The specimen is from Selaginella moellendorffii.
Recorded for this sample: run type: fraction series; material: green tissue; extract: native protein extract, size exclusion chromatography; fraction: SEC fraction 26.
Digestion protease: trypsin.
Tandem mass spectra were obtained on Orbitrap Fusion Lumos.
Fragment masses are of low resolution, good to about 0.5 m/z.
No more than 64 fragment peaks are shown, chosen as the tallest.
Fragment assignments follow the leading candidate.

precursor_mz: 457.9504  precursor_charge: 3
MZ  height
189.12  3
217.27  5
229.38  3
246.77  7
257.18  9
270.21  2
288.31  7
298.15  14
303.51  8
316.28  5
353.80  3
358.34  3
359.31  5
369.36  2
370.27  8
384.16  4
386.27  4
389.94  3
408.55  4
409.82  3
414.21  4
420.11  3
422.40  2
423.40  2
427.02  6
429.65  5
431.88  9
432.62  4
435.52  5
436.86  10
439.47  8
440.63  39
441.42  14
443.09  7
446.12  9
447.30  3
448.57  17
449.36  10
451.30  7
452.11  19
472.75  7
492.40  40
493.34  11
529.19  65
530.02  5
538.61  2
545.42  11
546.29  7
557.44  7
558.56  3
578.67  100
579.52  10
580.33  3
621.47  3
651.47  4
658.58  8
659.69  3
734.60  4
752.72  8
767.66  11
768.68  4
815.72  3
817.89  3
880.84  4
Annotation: 492.40 is y4; 303.51 is y5(2+); 529.19 is y9(2+); 578.67 is y10(2+); 316.28 is b3; 557.44 is b5; 767.66 is b7; 440.63 is b8(2+); 298.15 is b3-H2O; 431.88 is b8-H2O(2+); 189.12 is a2; 452.11 is precursor-H2O(3+); 493.34 is y4 M+1; 558.56 is b5 M+1; 768.68 is b7 M+1
Possible identities:
1. DTVLKPLLGFLR | 99%
Elemental formula: C65H110N16O16 | Monoisotopic mass: 1370.8286 Da | Mass error: +0.6 ppm | Matched intensity: 55% | Backbone bonds with an ion: 5 of 11